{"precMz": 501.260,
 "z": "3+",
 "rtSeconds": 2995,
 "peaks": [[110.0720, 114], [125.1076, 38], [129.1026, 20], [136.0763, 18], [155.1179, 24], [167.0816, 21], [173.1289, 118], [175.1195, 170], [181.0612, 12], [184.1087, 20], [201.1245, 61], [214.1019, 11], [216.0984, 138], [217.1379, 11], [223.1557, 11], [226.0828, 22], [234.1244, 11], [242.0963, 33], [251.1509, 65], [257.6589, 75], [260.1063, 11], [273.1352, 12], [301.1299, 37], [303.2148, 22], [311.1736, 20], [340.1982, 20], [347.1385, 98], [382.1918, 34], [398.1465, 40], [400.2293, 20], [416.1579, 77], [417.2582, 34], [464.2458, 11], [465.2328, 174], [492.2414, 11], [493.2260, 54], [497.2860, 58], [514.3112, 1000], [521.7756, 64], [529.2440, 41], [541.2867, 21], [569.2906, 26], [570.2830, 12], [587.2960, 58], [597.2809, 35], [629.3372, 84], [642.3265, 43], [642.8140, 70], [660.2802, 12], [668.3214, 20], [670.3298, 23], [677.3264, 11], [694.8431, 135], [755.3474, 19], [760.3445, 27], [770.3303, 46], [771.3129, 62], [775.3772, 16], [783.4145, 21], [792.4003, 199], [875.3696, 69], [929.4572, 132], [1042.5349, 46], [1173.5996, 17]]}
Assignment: LSQMLHYDPNKR, probability 99%
Mods: none
Elemental formula: C65H104N20O19S
Matched intensity: 81%
From protein: Cyclin-dependent kinase 2 (CDK2, P24941)
Measured neutral mass: 1500.758 Da
Matched peaks: 175.12: y1 +R | 303.21: y2 +K | 417.26: y3 +N | 514.31: y4 +P | 257.66: y4^2 | 629.34: y5 +D | 792.40: y6 +Y | 929.46: y7 +H | 465.23: y7^2 | 1042.53: y8 +L | 521.78: y8^2 | 587.30: y9^2 +M | 694.84: y11^2 +SQ | 201.12: b2 +LS | 400.23: y3-17 | 497.29: y4-17 | 775.38: y6-17 | 642.33: y10-18^2 | 642.81: y10-17^2 | 311.17: b3-18 | 173.13: a2 | 216.10: internal-SQ | 223.16: internal-LH-28 | 251.15: internal-LH | 260.11: internal-QM | 273.14: internal-HY-28 | 301.13: internal-HY | 340.20: internal-PNK | 347.14: internal-SQM | 382.19: internal-MLH | 416.16: internal-HYD | 529.24: internal-LHYD | 110.07: H immonium | 136.08: Y immonium

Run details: This one is from Homo sapiens. Fragmentation by HCD.